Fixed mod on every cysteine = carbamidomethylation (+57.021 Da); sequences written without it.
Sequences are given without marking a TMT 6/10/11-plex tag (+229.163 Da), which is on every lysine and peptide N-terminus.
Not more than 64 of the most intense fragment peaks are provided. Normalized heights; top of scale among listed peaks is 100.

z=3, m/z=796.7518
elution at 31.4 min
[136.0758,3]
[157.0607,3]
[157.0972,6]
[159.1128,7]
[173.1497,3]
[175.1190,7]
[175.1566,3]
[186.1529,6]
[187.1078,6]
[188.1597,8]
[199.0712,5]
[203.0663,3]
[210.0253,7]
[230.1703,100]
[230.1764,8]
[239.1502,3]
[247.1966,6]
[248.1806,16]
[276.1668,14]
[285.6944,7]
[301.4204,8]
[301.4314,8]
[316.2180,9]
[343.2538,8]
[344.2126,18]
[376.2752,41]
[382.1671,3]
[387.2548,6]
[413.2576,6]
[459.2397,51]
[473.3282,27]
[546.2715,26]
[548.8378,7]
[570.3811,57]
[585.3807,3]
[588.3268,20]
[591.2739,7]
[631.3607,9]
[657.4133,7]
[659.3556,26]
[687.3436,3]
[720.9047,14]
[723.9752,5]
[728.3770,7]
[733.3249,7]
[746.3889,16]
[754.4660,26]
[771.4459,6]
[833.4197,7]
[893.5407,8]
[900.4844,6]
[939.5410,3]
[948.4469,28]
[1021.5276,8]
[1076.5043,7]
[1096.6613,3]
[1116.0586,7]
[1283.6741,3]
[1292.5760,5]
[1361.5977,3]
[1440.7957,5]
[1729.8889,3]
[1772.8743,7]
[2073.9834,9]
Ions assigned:
int. SV-CO 159.1128
int. SV 187.1078
int. DS 203.0663
whole tag 230.1703
y3(2+) 285.6944
a1 316.2180
b1 344.2126
y1 376.2752
b2 459.2397
y2 473.3282
b3 546.2715
y8(2+) 548.8378
y3 570.3811
a4 631.3607
y4 657.4133
b4 659.3556
y11(2+) 720.9047
b5-H2O 728.3770
b5 746.3889
y5 754.4660
b6 833.4197
y6-NH3 893.5407
b7 948.4469
b8 1076.5043
y8 1096.6613
b10 1292.5760
b11-H2O 1361.5977
y11 1440.7957
y14 1729.8889
Suggested sequence: NDSLSSDQSESVRPSPPK
Chance of being right: 99%
Modified residues: only the fixed ones
Calculated monoisotopic mass: 2387.2334 Da
Error: +0.1 ppm
Intensity explained: 70%
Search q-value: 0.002
Order taken from the database: S9-E10, S11-R13

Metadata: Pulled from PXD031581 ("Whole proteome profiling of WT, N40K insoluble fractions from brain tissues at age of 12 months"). organism=Mus musculus. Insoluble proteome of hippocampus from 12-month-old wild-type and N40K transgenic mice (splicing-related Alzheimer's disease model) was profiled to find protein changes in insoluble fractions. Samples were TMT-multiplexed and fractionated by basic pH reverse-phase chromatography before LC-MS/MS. Sample details: run type: fraction series; material: hippocampus; time: 12 months of age; extract: RIPA-insoluble fraction (8 M urea, 2% SDS); tmt mix: wild type and N40K transgenic; fraction: 28. The enzyme used for digestion was trypsin. Run on Q Exactive HF, fragmented with HCD.